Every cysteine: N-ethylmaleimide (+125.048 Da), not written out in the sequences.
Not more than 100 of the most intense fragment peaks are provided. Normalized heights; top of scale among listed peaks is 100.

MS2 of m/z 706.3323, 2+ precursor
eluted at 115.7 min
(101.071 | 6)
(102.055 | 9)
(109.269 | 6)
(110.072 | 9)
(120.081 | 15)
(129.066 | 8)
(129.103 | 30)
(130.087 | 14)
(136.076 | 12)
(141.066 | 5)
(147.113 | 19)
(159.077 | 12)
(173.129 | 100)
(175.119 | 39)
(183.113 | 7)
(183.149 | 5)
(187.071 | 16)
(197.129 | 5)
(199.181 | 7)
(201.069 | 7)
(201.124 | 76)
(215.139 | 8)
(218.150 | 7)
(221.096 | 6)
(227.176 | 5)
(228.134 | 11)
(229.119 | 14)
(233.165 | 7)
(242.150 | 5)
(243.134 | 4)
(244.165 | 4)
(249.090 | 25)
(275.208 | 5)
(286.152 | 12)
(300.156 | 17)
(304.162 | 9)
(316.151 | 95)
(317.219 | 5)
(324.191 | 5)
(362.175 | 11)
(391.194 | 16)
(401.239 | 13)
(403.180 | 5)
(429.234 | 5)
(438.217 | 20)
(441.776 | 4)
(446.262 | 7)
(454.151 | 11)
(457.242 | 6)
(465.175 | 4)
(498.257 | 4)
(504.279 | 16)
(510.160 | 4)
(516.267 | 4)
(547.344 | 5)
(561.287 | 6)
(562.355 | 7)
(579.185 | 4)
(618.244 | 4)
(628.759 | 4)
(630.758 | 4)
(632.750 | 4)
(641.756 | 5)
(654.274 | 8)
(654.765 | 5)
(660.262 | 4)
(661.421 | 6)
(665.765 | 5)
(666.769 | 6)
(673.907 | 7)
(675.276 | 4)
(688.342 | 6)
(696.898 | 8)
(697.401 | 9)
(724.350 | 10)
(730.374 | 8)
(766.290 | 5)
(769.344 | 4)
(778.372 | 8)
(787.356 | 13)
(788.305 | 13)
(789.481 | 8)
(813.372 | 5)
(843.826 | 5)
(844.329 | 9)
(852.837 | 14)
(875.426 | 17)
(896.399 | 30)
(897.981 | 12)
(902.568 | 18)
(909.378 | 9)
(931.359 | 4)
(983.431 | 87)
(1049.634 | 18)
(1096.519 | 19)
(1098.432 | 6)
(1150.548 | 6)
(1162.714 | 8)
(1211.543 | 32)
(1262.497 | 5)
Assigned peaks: y1-18 (129.103), y1-17 (130.087), immonium Y (136.076), y1 (147.113), a2 (173.129), b2-18 (183.113), b2 (201.124), y2 (218.150), internal LD (229.119), internal Q[+0.9840]VA (300.156), b3 (316.151), y3 (317.219), a4 (401.239), b4 (429.234), y4 (446.262), b5-18 (498.257), b5 (516.267), y5 (561.287), y6 (724.350), y8 (896.399), y9 (983.431), y10 (1096.519), y11 (1211.543)
Top hit: SLDISGDYDQ[+0.9840]VAK (confident)
Formula: C60H94N14O25
Explained intensity: 48%
Protein: 3-dehydrosphinganine reductase (Kdsr, Q9VBU5)
Residues: 94-106
Species: Drosophila melanogaster
Precursor neutral mass: 1410.650 Da
Stretches of unproven order: S1-L2, G6-D7

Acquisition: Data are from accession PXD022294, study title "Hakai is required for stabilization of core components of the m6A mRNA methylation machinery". This sample is of Drosophila melanogaster origin. Conditions of this sample: strain: S2R+; material: cells; genotype: control knockdown (lacZ dsRNA). The digestion used trypsin. Instrument = Q Exactive Plus; fragmentation = HCD.